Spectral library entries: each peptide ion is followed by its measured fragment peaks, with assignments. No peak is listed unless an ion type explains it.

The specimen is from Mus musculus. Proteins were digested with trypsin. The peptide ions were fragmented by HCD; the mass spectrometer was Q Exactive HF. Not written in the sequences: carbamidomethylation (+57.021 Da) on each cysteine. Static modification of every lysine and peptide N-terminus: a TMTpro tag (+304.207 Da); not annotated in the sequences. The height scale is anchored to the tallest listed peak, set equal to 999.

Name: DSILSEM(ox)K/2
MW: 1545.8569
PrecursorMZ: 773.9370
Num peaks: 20
305.215 628 intact tag
420.242 999 b1
451.321 858 y1
479.280 142 a2
507.275 732 b2
534.358 612 y2-CH4SO
592.364 473 a3
602.348 149 b3-H2O
620.359 831 b3
663.402 202 y3-CH4SO
733.443 711 b4
741.938 704 precursor-CH4SO(2+)
750.433 662 y4-CH4SO
802.465 156 b5-H2O
820.476 234 b5
863.518 352 y5-CH4SO
931.505 145 b6-H2O
949.519 294 b6
1032.557 129 b7-CH4SO
1063.635 182 y7-CH4SO
Reliability: high, 99%

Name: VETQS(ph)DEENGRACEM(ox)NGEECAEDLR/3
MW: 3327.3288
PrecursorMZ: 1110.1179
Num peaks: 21
158.093 70 y1-NH3
175.119 217 y1
270.193 19 y2-H2O
271.177 73 y2-NH3
288.203 999 y2
305.215 94 intact tag
376.288 108 a1
403.231 54 y3
404.283 164 b1
533.326 115 b2
603.310 24 y5
616.363 19 b3-H2O
634.373 31 b3
762.433 34 b4
763.342 49 y6
831.455 22 b5-H3PO4
892.385 38 y7
946.480 61 b6-H3PO4
1078.451 46 y9
1192.490 22 y10
1275.529 30 y11-CH4SO
Reliability: high, 99%

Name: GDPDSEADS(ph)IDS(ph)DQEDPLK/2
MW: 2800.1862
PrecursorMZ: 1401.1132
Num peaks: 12
305.214 421 intact tag
362.236 95 b1
451.320 999 y1
477.263 754 b2
564.404 74 y2
661.457 899 y3
689.344 197 b4
758.367 51 b5-H2O
776.483 75 y4
905.419 63 b6
976.453 63 b7
1091.479 78 b8
Reliability: fairly high, 90%

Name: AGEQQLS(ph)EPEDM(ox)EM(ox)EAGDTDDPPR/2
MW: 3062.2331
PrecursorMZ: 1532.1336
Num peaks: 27
157.109 30 y1-H2O
158.093 57 y1-NH3
175.119 438 y1
195.113 25 internal-PP
254.161 15 y2-H2O
255.146 51 y2-NH3
272.172 51 y2
305.215 35 intact tag
342.130 11 internal-PED
348.257 38 a1
351.214 109 y3-H2O
352.198 69 y3-NH3
369.225 999 y3
376.252 93 b1
433.274 36 b2
484.252 27 y4
534.321 27 a3
562.316 84 b3
662.380 11 a4
690.375 79 b4
700.327 26 y6
790.438 18 a5
818.434 94 b5
931.517 28 b6
943.412 12 y9
1000.539 40 b7-H3PO4
1129.580 29 b8-H3PO4
Reliability: high, 99%